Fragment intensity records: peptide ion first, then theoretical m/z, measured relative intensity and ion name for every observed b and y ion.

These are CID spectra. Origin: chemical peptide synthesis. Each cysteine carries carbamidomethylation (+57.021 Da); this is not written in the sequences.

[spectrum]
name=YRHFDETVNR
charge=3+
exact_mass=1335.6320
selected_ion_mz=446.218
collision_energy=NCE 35
145.085 1 "y2^2+"
175.119 3 "y1"
194.619 1 "y3^2+"
229.119 4 "b3^2+"
245.143 4 "y4^2+"
289.162 19 "y2"
302.653 9 "b4^2+"
320.172 8 "b2"
360.167 100 "b5^2+"
388.230 28 "y3"
424.688 47 "b6^2+"
440.712 62 "y7^2+"
457.231 28 "b3"
475.212 11 "b7^2+"
489.278 33 "y4"
509.241 10 "y8^2+"
524.746 4 "b8^2+"
581.767 2 "b9^2+"
587.292 4 "y9^2+"
604.299 5 "b4"
618.321 34 "y5"
719.326 5 "b5"
733.348 14 "y6"
848.369 2 "b6"
880.416 1 "y7"

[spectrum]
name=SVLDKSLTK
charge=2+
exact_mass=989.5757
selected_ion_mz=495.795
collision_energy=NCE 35
147.113 2 "y1"
187.108 19 "b2"
248.160 4 "y2"
300.192 4 "b3"
361.245 2 "y3"
402.745 100 "y7^2+"
415.219 9 "b4"
422.742 4 "b8^2+"
448.277 11 "y4"
452.279 9 "y8^2+"
576.372 19 "y5"
691.398 32 "y6"
743.430 4 "b7"
804.483 70 "y7"
844.477 9 "b8"

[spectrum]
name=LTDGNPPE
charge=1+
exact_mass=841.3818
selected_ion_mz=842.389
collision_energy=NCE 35
245.113 7 "y2"
342.166 100 "y3"
456.209 2 "y4"
501.230 6 "b5"
598.283 10 "b6"
628.257 3 "y6"
695.336 1 "b7"